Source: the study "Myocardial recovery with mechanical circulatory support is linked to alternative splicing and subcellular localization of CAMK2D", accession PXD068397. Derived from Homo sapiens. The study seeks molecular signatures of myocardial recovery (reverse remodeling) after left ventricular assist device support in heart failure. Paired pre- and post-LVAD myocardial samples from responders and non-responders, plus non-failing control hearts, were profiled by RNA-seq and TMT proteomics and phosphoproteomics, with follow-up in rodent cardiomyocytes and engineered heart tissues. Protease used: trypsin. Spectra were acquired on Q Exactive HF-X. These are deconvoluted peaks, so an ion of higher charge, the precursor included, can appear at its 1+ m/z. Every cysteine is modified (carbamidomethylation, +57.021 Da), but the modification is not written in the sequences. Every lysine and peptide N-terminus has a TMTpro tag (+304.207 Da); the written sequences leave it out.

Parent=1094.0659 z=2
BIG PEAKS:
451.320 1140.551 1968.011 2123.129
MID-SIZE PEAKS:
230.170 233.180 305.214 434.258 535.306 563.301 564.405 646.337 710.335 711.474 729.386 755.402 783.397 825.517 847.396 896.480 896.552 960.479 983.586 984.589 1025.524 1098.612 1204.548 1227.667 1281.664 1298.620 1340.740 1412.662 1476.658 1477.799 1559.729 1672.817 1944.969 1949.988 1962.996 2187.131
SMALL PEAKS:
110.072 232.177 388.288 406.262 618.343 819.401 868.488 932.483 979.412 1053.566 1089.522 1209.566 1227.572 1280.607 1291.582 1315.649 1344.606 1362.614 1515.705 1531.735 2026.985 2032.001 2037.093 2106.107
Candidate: EEM[+15.9949]HLEDSANFIK - very strong
Calculated monoisotopic mass: 2186.1175 Da
Share of listed intensity explained: 66%
Bond coverage: 12 of 12
Protein: Sarcoplasmic/endoplasmic reticulum calcium ATPase 2 (ATP2A2, P16615)
Position in protein: 573-585
Organism: Homo sapiens
Residues whose order the peaks leave open: none
Peak identities: immonium H = 110.072 | tag ion = 305.214 | a1 = 406.262 | b1 = 434.258 | y1 = 451.320 | a2 = 535.306 | b2 = 563.301 | y2 = 564.405 | b3-64 = 646.337 | b3 = 710.335 | y3 = 711.474 | b4-64 = 783.397 | a4 = 819.401 | y4 = 825.517 | b4 = 847.396 | b5-64 = 896.480 | y5 = 896.552 | a5 = 932.483 | b5 = 960.479 | y6 = 983.586 | y6 M+1 = 984.589 | b6-64 = 1025.524 | b6 = 1089.522 | y7 = 1098.612 | b7-64 = 1140.551 | b7 = 1204.548 | y8 = 1227.667 | b8 = 1291.582 | b9-64 = 1298.620 | y9 = 1340.740 | b9-18 = 1344.606 | b9 = 1362.614 | b10-64 = 1412.662 | b10 = 1476.658 | y10 = 1477.799 | b11-64 = 1559.729 | b12-64 = 1672.817 | prec = 2187.131